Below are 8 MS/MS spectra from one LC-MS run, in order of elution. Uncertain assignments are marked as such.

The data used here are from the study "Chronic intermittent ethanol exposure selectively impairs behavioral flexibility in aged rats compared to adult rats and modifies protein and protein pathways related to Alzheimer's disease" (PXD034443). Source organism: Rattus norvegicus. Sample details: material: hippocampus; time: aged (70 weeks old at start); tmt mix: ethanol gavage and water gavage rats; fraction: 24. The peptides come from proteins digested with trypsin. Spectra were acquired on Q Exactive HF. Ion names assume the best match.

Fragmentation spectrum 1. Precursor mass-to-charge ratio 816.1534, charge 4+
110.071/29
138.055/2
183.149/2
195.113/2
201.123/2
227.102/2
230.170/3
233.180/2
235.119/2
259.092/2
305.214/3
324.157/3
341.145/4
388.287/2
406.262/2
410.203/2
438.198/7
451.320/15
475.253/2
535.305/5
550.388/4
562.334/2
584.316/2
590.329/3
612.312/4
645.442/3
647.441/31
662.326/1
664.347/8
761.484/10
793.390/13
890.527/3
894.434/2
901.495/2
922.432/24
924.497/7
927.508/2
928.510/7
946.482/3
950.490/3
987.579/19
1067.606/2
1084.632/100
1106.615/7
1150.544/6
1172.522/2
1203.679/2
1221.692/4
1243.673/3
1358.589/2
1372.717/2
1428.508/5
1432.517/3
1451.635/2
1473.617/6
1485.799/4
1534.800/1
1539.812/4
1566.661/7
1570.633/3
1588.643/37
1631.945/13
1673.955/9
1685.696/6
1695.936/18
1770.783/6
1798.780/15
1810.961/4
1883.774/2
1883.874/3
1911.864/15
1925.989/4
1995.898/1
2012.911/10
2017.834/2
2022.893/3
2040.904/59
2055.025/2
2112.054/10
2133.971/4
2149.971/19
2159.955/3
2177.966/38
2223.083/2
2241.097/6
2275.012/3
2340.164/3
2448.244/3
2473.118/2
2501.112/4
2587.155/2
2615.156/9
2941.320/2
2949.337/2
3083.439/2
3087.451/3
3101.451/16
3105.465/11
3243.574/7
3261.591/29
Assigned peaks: 451.320 y_1 +K(+304.21), 550.388 y_2 +V, 647.441 y_3 +P, 761.484 y_4 +N, 890.527 y_5 +E, 987.579 y_6 +P, 1084.632 y_7 +P, 1221.692 y_8 +H, 1673.955 y_12, 1925.989 y_14 +D(+21.98)D, 2055.025 y_15 +E, 2112.054 y_16 +G, 2241.097 y_17 +E, 2340.164 y_18 +V, 406.262 b_1 +(+304.21)-T, 535.305 b_2 +E, 664.347 b_3 +E, 793.390 b_4 +E, 922.432 b_5 +E, 1150.544 b_7 +VE, 1473.617 b_10 +GED(+21.98), 1588.643 b_11 +D, 1685.696 b_12 +P, 1798.780 b_13 +I, 1911.864 b_14 +L, 2040.904 b_15 +E, 2177.966 b_16 +H, 2275.012 b_17 +P, 2501.112 b_19 +PE, 2615.156 b_20 +N, 1067.606 y_7-NH3, 1203.679 y_8-H2O, 2223.083 y_17-H2O, 1570.633 b_11-H2O, 2022.893 b_15-H2O, 2159.955 b_16-H2O, 894.434 a_5, 1770.783 a_13, 1883.874 a_14, 2012.911 a_15, 2149.971 a_16, 2473.118 a_19, 2587.155 a_20, 3261.591 parent, 195.113 int(PP), 227.102 int(PE), 235.119 int(HP), 259.092 int(EE), 324.157 int(PPE), 341.145 int(PEN), 438.198 int(PPEN), 590.329 int(PILEH), 110.071 imm(H), 305.214 tag ion
Suggested sequence: (+304.21)-TEEEEVEGEDDPILEHPPENPVK(+304.21) plus a sodium ion in place of a proton (+21.982 Da), site not determined [90%]
Protein's organism: Rattus norvegicus

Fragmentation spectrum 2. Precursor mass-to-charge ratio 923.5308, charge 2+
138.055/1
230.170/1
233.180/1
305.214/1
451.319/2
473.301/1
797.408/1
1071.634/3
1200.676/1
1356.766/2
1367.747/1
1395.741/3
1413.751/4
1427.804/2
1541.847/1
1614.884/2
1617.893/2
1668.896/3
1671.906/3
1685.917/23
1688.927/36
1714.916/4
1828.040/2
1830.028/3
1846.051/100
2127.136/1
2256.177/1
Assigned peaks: 451.319 y_1 +K(+304.21), 1071.634 y_7, 1200.676 y_8 +E, 1356.766 y_10 +GV, 1427.804 y_11 +A, 1395.741 b_11, 1367.747 a_11, 1846.051 parent, 305.214 tag ion
Suggested sequence: (+304.21)-NAGVEGSLIVEK(+304.21) with a sodium ion in place of a proton (+21.982 Da); the site is not settled [40%] / anything else [60%]

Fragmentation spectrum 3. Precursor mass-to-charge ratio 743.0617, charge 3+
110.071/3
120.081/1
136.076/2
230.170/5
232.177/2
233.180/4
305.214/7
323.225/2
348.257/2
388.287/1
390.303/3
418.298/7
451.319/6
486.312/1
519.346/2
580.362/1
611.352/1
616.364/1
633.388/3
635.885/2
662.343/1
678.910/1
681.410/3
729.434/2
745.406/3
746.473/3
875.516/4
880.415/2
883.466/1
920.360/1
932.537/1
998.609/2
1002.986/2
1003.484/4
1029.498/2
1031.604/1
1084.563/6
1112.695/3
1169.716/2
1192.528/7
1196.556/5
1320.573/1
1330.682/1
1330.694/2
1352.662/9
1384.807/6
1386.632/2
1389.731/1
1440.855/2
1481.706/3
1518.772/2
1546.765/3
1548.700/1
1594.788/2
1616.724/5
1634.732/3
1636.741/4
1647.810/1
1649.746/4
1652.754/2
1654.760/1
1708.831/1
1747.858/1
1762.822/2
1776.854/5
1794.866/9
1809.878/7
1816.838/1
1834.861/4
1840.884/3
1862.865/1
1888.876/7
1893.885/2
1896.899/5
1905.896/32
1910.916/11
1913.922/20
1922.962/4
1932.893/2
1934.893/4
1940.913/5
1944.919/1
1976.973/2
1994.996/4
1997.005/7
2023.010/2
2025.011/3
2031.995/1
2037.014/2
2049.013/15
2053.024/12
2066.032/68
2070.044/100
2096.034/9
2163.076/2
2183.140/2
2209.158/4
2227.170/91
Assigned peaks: 451.319 y_1 +K(+304.21), 580.362 y_2 +E, 681.410 y_3 +T, 1352.662 y_9, 1481.706 y_10 +E, 1594.788 y_11 +L, 1708.831 y_12 +N, 1809.878 y_13 +T, 418.298 b_1 +(+304.21)-L, 519.346 b_2 +T, 633.388 b_3 +N, 746.473 b_4 +L, 875.516 b_5 +E, 932.537 b_6 +G, 1031.604 b_7 +V, 1546.765 b_11, 1647.810 b_12 +T, 1776.854 b_13 +E, 616.364 b_3-NH3, 390.303 a_1, 1518.772 a_11, 2227.170 parent, 136.076 imm(Y), 305.214 tag ion
Suggested sequence: (+304.21)-LTNLEGVYNSETEK(+304.21) and a sodium ion in place of a proton (+21.982 Da), position not fixed by the fragments [40%] / anything else [60%]

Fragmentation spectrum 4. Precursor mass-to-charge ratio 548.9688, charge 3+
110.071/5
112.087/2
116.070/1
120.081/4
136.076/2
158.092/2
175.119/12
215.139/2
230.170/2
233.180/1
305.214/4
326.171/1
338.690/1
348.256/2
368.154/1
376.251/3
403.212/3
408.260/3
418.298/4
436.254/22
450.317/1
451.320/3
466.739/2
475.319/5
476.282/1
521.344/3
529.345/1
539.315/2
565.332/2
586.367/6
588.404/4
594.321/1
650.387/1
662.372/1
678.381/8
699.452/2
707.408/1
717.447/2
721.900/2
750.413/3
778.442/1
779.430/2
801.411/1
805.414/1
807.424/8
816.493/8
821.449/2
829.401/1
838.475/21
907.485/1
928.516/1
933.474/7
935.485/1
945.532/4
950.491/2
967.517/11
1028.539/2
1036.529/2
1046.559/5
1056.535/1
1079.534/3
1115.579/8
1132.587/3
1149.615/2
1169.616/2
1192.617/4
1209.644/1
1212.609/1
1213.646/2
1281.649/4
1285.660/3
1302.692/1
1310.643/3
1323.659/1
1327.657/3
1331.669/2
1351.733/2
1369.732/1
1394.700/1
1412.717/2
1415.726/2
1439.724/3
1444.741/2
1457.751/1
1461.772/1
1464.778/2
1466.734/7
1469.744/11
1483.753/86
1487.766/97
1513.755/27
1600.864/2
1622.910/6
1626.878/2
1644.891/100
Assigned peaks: 175.119 y_1 +R, 476.282 y_4 +IST, 816.493 y_8, 967.517 y_9 +E(+21.98), 1209.644 y_11 +IE, 436.254 b_1 +(+304.21)-M, 678.381 b_3 +IE, 829.401 b_4 +E(+21.98), 1056.535 b_7 +AGV, 1169.616 b_8 +I, 1369.732 b_10 +IS, 158.092 y_1-NH3, 950.491 y_9-NH3, 1079.534 y_10-NH3, 1192.617 y_11-NH3, 1351.733 b_10-H2O, 408.260 a_1, 521.344 a_2, 650.387 a_3, 801.411 a_4, 1028.539 a_7, 1644.891 parent, 112.087 imm(R-NH3), 305.214 tag ion
Suggested sequence: (+304.21)-MIEEAGVIISTR with a sodium ion in place of a proton (+21.982 Da); the site is not settled [40%] / anything else [60%]

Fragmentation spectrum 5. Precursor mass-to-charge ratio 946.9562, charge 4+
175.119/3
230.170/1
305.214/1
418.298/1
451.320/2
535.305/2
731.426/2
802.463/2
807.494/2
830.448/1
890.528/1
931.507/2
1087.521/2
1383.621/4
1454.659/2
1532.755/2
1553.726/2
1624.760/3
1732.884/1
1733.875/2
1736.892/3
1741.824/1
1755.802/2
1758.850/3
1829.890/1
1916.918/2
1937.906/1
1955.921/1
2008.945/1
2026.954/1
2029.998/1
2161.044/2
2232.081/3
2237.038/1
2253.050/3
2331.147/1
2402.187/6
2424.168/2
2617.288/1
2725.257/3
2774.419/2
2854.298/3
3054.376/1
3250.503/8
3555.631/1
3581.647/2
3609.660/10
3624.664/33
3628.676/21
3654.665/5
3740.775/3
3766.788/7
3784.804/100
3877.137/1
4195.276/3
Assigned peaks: 175.119 y_1 +R, 830.448 y_6, 1532.755 y_12, 1758.850 y_14 +PE, 1829.890 y_15 +A, 1916.918 y_16 +S, 2029.998 y_17 +L, 2161.044 y_18 +M, 2232.081 y_19 +A, 2331.147 y_20 +V, 2402.187 y_21 +A, 2725.257 y_24 +GE(+21.98)D, 2854.298 y_25 +E, 3054.376 y_27 +AE, 3250.503 y_29 +PV, 535.305 b_2 +(+304.21)-TE, 731.426 b_4 +PV, 802.463 b_5 +A, 931.507 b_6 +E, 1383.621 b_10, 1454.659 b_11 +A, 1553.726 b_12 +V, 1624.760 b_13 +A, 1755.802 b_14 +M, 1955.921 b_16 +LS, 2026.954 b_17 +A, 2253.050 b_19 +PE, 1741.824 y_14-NH3, 1937.906 b_16-H2O, 2008.945 b_17-H2O, 3784.804 parent, 305.214 tag ion
Suggested sequence: (+304.21)-TEPVAEEGEDAVAMLSAPETLTEEEQEELRR with a sodium ion in place of a proton (+21.982 Da); the site is not settled [90%]
Protein's organism: Rattus norvegicus

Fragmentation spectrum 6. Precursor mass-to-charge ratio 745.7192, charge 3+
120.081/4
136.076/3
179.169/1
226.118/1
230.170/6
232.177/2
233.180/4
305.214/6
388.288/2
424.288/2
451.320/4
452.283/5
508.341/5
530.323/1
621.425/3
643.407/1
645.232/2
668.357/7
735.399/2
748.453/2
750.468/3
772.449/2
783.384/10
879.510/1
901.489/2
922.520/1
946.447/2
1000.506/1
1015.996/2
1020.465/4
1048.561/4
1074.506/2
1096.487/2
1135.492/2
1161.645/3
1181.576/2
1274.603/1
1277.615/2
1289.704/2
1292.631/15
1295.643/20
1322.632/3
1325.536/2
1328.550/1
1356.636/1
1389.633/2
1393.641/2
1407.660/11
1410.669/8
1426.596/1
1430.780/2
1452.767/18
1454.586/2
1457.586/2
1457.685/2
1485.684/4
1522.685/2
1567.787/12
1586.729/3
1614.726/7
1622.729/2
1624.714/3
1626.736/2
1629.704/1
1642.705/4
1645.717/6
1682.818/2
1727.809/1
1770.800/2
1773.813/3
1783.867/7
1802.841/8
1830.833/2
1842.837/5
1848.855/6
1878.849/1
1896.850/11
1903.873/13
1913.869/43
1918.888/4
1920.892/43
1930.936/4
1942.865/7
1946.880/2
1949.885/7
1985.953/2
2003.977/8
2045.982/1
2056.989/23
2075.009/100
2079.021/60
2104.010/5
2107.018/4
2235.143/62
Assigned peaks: 451.320 y_1 +K(+304.21), 508.341 y_2 +G, 621.425 y_3 +L, 750.468 y_4 +E, 901.489 y_5 +E(+21.98), 1048.561 y_6 +F, 1161.645 y_7 +L, 1289.704 y_8 +Q, 1452.767 y_9 +Y, 1567.787 y_10 +D, 1682.818 y_11 +D, 1783.867 y_12 +T, 452.283 b_1 +(+304.21)-F, 668.357 b_3 +TD, 783.384 b_4 +D, 946.447 b_5 +Y, 1074.506 b_6 +Q, 1485.684 b_9 +LFE(+21.98), 1614.726 b_10 +E, 1727.809 b_11 +L, 424.288 a_1, 1457.685 a_9, 1586.729 a_10, 2235.143 parent, 120.081 imm(F), 136.076 imm(Y), 305.214 tag ion
Suggested sequence: (+304.21)-FTDDYQLFEELGK(+304.21) with a sodium ion in place of a proton (+21.982 Da) (unlocalised) [90%]
Protein's organism: Rattus norvegicus

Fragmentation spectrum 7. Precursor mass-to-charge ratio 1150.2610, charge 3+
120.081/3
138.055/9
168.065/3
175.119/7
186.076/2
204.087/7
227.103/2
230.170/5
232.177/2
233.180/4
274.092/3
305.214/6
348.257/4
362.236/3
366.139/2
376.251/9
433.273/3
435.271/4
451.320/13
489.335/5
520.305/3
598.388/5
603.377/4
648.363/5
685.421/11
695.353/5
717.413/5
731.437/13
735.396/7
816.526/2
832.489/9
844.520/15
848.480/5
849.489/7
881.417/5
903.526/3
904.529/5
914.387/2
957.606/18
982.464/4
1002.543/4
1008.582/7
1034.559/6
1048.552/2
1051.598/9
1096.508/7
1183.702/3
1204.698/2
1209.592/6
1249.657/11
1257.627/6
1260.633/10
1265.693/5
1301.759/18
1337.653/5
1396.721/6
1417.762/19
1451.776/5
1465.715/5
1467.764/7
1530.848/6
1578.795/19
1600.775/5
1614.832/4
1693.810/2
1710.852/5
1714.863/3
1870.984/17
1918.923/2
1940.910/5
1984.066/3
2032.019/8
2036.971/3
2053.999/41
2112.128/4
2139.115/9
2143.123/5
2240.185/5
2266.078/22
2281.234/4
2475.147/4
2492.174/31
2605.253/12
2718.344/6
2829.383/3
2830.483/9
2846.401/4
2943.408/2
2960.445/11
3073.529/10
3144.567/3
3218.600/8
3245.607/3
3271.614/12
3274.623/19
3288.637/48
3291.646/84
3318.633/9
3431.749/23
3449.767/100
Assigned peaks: 175.119 y_1 +R, 435.271 y_3 +IF, 695.353 y_5 +ME, 881.417 y_7 +GE, 982.464 y_8 +T, 1096.508 y_9 +N, 1209.592 y_10 +L, 1337.653 y_11 +Q, 1465.715 y_12 +Q, 1578.795 y_13 +L, 1693.810 y_14 +D, 1918.923 y_16 +PQ, 2032.019 y_17 +L, 2266.078 y_19 +PD(+21.98), 2492.174 y_21 +PE, 2605.253 y_22 +L, 2718.344 y_23 +L, 2846.401 y_24 +Q, 2960.445 y_25 +N, 3073.529 y_26 +L, 376.251 b_1 +(+304.21)-A, 489.335 b_2 +L, 603.377 b_3 +N, 731.437 b_4 +Q, 844.520 b_5 +L, 957.606 b_6 +L, 1183.702 b_8 +PE, 1417.762 b_10 +PD(+21.98), 1530.848 b_11 +L, 1870.984 b_14 +PQD, 1984.066 b_15 +L, 2112.128 b_16 +Q, 2240.185 b_17 +Q, 2475.147 y_21-NH3, 2829.383 y_24-NH3, 2943.408 y_25-NH3, 348.257 a_1, 816.526 a_5, 120.081 imm(F), 305.214 tag ion
Suggested sequence: (+304.21)-ALNQLLPEPDLPQDLQQLNTGEMEIFR + a sodium ion in place of a proton (+21.982 Da) (site open) [90%]
Protein's organism: Rattus norvegicus

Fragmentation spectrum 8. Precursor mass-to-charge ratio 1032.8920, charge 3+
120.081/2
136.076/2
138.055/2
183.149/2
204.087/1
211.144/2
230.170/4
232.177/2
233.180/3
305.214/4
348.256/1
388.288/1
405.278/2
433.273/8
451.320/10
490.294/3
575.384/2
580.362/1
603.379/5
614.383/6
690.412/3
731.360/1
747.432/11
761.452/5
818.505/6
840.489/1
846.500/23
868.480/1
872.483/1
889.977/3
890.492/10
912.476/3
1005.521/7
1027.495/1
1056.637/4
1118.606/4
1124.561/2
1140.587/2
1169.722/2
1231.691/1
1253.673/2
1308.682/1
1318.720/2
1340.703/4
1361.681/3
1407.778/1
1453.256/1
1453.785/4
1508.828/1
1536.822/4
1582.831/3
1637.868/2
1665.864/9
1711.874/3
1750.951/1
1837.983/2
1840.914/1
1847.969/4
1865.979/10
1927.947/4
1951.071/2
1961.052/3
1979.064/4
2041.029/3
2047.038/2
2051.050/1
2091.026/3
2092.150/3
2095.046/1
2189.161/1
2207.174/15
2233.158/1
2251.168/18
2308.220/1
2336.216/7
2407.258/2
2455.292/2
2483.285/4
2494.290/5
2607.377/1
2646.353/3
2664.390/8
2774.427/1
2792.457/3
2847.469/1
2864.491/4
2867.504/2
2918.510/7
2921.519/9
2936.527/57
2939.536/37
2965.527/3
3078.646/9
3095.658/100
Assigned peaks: 451.320 y_1 +K(+304.21), 614.383 y_2 +Y, 761.452 y_3 +F, 890.492 y_4 +E, 1005.521 y_5 +D, 1118.606 y_6 +L, 1231.691 y_7 +L, 1318.720 y_8 +S, 1582.831 y_10 +E(+21.98)L, 1711.874 y_11 +E, 1840.914 y_12 +E, 1927.947 y_13 +S, 2041.029 y_14 +L, 2251.168 y_16 +PI, 2407.258 y_18 +GV, 2494.290 y_19 +S, 2607.377 y_20 +L, 2664.390 y_21 +G, 433.273 b_1 +(+304.21)-Q, 490.294 b_2 +G, 603.379 b_3 +L, 690.412 b_4 +S, 747.432 b_5 +G, 846.500 b_6 +V, 1056.637 b_8 +PI, 1169.722 b_9 +L, 1665.864 b_13, 1865.979 b_15 +LS, 1979.064 b_16 +L, 2092.150 b_17 +L, 2207.174 b_18 +D, 2336.216 b_19 +E, 2483.285 b_20 +F, 2646.353 b_21 +Y, 872.483 y_4-H2O, 2233.158 y_16-H2O, 1847.969 b_15-H2O, 1961.052 b_16-H2O, 2189.161 b_18-H2O, 405.278 a_1, 575.384 a_3, 818.505 a_6, 1637.868 a_13, 1837.983 a_15, 1951.071 a_16, 2308.220 a_19, 2455.292 a_20, 183.149 int(PI-CO), 211.144 int(PI), 120.081 imm(F), 136.076 imm(Y), 305.214 tag ion
Suggested sequence: (+304.21)-QGLSGVPILSEEELSLLDEFYK(+304.21) + a sodium ion in place of a proton (+21.982 Da) (site open) [90%]